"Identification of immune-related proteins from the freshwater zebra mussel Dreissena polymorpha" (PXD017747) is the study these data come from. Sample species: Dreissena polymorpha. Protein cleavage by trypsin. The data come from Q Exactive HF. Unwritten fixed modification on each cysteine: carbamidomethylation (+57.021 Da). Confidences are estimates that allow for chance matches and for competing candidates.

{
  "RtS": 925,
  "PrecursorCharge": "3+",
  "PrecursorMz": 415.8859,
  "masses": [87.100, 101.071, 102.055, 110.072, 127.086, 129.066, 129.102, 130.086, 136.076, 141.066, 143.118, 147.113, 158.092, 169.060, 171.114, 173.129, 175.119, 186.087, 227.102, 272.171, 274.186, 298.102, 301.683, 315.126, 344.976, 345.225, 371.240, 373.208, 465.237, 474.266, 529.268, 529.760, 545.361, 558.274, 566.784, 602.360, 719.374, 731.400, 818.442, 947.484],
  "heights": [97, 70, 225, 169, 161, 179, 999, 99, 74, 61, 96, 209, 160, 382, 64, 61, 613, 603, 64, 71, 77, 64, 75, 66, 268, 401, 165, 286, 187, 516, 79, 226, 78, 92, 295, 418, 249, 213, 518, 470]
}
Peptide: LGQESEKEAVR
Conf.: confident, 99%
Competing matches: none close
Modifications: none
Mass error: -0.2 ppm
Bonds covered: 10 of 10
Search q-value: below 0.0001
Protein: Uncharacterized protein (DPMN_007433, A0A9D4MVU8)
Residues: 112-122
Measured neutral mass: 1244.636 Da
Annotated peaks: 101.07 = immonium Q, 102.06 = immonium E, 143.12 = a2, 158.09 = y1-NH3, 171.11 = b2, 175.12 = y1, 186.09 = int(GQ), 274.19 = y2, 301.68 = y5^2+, 345.23 = y3, 465.24 = y8-H2O^2+, 474.27 = y4, 529.27 = y9-H2O^2+, 529.76 = y9-NH3^2+, 558.27 = y10-NH3^2+, 566.78 = y10^2+, 602.36 = y5, 731.40 = y6, 818.44 = y7, 947.48 = y8